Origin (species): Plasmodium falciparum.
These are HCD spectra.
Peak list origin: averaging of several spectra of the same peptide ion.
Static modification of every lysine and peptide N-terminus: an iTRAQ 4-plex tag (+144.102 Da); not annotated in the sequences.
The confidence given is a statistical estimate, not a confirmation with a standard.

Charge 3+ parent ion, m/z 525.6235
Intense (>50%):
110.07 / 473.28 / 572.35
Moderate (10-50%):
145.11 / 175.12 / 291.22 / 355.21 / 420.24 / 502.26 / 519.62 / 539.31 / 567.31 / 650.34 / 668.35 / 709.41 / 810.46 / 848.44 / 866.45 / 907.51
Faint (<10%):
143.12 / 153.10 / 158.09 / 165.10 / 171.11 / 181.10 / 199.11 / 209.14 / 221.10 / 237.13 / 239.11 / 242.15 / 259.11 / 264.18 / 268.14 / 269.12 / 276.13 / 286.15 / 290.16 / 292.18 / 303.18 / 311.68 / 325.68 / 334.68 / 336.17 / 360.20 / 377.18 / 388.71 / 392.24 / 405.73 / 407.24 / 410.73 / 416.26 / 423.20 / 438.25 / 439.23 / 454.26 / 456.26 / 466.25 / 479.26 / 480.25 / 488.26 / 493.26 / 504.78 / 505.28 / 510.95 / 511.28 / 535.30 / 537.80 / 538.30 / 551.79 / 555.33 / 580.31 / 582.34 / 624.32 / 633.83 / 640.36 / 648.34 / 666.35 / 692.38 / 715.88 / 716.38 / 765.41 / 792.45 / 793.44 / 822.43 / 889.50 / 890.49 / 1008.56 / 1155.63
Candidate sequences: {"FQFTPTHVGLQR": "99%"}
Calculated mass: 1573.8487 Da; Share of listed intensity explained: 85%
Peak annotations: 473.28 is y4, 572.35 is y5, 110.07 is imm H, 650.34 is b4-H2O, 567.31 is b3, 709.41 is y6, 668.35 is b4, 420.24 is b2, 175.12 is y1, 355.21 is y6^2+, 907.51 is y8, 848.44 is b6-H2O, 866.45 is b6, 810.46 is y7, 519.62 is precursor-H2O^3+, 539.31 is a3, 145.11 is tag ion, 502.26 is b7^2+, 292.18 is b1, 209.14 is internal-HV-CO, 454.26 is y8^2+, 237.13 is internal-HV, 493.26 is b7-H2O^2+, 276.13 is internal-QF, 286.15 is y2-NH3, 171.11 is internal-GL, 456.26 is y4-NH3, 416.26 is y3, 143.12 is internal-GL-CO, 555.33 is y5-NH3, 640.36 is a4, 551.79 is b8^2+, 580.31 is b9^2+, 633.83 is y11-NH3^2+, 303.18 is y2, 692.38 is y6-NH3, 264.18 is a1, 1008.56 is y9, 158.09 is y1-NH3, 504.78 is y9^2+, 239.11 is internal-TH, 1155.63 is y10, 793.44 is y7-NH3, 199.11 is internal-TP, 392.24 is a2, 181.10 is internal-TP-H2O, 405.73 is y7^2+, 407.24 is internal-HVGL, 336.17 is internal-PTH, 792.45 is y7-H2O, 377.18 is internal-QFT, 890.49 is y8-NH3, 221.10 is internal-TH-H2O, 242.15 is internal-LQ, 889.50 is y8-H2O, 765.41 is b5